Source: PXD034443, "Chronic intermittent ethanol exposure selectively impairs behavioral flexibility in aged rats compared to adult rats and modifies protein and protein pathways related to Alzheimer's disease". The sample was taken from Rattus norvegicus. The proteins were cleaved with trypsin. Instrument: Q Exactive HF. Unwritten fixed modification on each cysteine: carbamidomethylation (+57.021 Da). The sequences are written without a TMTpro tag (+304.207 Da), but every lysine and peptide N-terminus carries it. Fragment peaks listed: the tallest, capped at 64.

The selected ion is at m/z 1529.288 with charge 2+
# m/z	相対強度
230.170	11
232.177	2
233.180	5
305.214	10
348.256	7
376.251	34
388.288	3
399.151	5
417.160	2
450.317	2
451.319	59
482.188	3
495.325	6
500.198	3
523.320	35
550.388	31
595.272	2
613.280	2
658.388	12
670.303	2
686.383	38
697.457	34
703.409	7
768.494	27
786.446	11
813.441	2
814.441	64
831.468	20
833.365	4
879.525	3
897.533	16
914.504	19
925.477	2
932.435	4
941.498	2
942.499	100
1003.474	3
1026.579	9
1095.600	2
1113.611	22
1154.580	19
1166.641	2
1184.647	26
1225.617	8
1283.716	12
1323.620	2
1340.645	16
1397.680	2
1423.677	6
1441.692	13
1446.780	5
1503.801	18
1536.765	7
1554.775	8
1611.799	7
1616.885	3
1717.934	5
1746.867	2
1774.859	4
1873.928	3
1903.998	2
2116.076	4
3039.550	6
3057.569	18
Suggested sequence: AFYQQPDADTIGYVASEEAFVK - very high, 99%
Molecular formula: C128[13C]14H211N27[15N]4O43 | Calculated mass: 3056.5628 Da | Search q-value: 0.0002 | Species: Rattus norvegicus | Neutral mass: 3056.561 Da
Peak identities: cleaved tag 305.214 | a1 348.256 | b1 376.251 | PDAD internal 399.151 | ASEE internal 417.160 | y1 451.319 | a2 495.325 | PDADT internal 500.198 | b2 523.320 | y2 550.388 | PDADTI internal 613.280 | a3 658.388 | b3 686.383 | y3 697.457 | y4 768.494 | a4 786.446 | b4 814.441 | y5-18 879.525 | y5 897.533 | a5 914.504 | b5-17 925.477 | b5 942.499 | y6 1026.579 | y7-18 1095.600 | y7 1113.611 | b7 1154.580 | y8-18 1166.641 | y8 1184.647 | b8 1225.617 | y9 1283.716 | b9-17 1323.620 | b9 1340.645 | b10-18 1423.677 | b10 1441.692 | y10 1446.780 | y11 1503.801 | b11-18 1536.765 | b11 1554.775 | b12 1611.799 | y12 1616.885 | y13 1717.934 | a13 1746.867 | b13 1774.859 | b14 1873.928 | y15 1903.998 | y17 2116.076 | prec 3057.569